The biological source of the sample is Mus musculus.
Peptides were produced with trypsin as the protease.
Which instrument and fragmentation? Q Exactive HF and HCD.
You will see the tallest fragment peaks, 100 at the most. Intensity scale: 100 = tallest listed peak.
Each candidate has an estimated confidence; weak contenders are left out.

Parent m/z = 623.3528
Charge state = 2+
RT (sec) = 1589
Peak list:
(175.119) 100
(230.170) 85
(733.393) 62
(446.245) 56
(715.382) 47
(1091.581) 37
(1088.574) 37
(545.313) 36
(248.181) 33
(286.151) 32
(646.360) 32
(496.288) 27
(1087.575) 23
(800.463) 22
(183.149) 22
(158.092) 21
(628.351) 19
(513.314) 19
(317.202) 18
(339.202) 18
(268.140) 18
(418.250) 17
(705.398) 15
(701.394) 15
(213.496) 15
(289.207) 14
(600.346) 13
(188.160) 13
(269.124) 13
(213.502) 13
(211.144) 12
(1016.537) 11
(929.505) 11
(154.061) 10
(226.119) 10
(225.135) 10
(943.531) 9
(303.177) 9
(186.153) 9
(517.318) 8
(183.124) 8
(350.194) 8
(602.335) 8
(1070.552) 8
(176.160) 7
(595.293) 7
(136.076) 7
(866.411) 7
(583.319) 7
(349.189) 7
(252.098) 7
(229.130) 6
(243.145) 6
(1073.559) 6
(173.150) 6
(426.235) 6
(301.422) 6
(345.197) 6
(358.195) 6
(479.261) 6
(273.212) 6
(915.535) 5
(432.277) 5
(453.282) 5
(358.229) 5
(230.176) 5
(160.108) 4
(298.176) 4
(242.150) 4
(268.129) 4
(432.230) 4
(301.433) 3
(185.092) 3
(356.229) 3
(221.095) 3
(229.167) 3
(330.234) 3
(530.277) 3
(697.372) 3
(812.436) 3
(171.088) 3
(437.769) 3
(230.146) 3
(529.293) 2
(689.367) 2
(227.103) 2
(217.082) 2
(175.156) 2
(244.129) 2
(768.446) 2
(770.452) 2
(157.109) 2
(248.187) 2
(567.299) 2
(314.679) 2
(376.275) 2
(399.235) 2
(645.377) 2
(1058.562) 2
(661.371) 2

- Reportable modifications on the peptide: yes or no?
  Yes, specifically a TMT 6/10/11-plex tag on the N-terminus.

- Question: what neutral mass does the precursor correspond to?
  1244.691 Da, from (m/z − 1.00728) × 2.

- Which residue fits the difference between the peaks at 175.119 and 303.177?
  The gap comes to 128.058. The residue that fits is glutamine (Q), residue mass 128.059.

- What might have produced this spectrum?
  [+229.1629]-SEVTSPIQR (0.99)

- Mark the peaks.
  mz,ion
157.11,y1-H2O
158.09,y1-NH3
175.12,y1
183.15,internal PI-CO
185.09,internal SP
211.14,internal PI
230.17,intact tag
242.15,internal IQ
286.15,y2-NH3
289.21,a1
298.18,internal SPI
303.18,y2
317.20,b1
339.20,internal PIQ
399.24,y3-NH3
418.25,a2
426.24,internal SPIQ
446.25,b2
496.29,y4-NH3
513.31,y4
517.32,a3
545.31,b3
583.32,y5-NH3
600.35,y5
628.35,b4-H2O
646.36,b4
701.39,y6
705.40,a5
715.38,b5-H2O
733.39,b5
800.46,y7
812.44,b6-H2O
915.54,a7
929.51,y8
943.53,b7